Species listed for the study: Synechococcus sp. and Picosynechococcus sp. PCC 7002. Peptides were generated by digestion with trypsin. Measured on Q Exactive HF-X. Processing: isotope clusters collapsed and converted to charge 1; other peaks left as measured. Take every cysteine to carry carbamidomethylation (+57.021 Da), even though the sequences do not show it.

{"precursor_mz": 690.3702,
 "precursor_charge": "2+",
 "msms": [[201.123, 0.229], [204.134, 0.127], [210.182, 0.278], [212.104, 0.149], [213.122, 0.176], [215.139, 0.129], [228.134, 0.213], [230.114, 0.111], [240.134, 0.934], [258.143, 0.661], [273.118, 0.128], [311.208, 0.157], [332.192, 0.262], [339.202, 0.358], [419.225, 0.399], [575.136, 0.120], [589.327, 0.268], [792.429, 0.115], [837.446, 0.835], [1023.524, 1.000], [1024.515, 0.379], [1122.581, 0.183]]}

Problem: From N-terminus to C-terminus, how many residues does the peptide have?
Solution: It contains 14 residues.

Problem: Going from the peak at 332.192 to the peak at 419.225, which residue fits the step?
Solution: A gap of 87.033 fits serine (S), residue mass 87.032.

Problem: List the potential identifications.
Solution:
- GVTVWFTGLSGAGK, 99%

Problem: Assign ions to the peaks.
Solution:
- y2 +GK, 204.134
- y4 +GA, 332.192
- y5 +S, 419.225
- y7 +GL, 589.327
- y9 +FT, 837.446
- y10 +W, 1023.524
- y11 +V, 1122.581
- b3 +GVT, 258.143
- b3-18, 240.134
- b4-18, 339.202
- internal-VT, 201.123
- internal-SGAG, 273.118

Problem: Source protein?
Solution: Adenylyl-sulfate kinase (cysC, B1XN05, Picosynechococcus sp.), residues 5 to 18.

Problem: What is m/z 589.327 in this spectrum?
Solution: m/z 589.327, ion y7, the last 7 residues (GLSGAGK), charge 1+.

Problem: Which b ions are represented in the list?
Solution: b3.